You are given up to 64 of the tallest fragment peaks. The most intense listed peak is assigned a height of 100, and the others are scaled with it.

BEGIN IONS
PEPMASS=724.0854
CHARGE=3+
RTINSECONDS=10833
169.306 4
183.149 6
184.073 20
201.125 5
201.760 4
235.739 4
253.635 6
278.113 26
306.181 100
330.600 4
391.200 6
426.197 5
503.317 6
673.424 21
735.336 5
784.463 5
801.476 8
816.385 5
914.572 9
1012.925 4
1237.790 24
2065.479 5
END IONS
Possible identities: {"(+43.01)-AYLDQTVVPILLQGLATLAK": "40%"}
Ions assigned:
y5 503.317
y7 673.424
y8 801.476
y9 914.572
y12 1237.790
b2 278.113
b3 391.200
b6 735.336
y2-NH3 201.125
y8-NH3 784.463
b7-H2O 816.385

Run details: Material from Nematostella vectensis was analysed. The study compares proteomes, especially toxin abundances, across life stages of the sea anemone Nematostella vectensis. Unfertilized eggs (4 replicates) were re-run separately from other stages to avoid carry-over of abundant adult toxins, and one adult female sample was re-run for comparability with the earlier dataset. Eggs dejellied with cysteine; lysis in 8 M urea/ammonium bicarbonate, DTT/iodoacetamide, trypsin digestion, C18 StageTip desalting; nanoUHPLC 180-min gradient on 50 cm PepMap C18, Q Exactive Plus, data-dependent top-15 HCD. Cleaved with trypsin. Fragmented using HCD.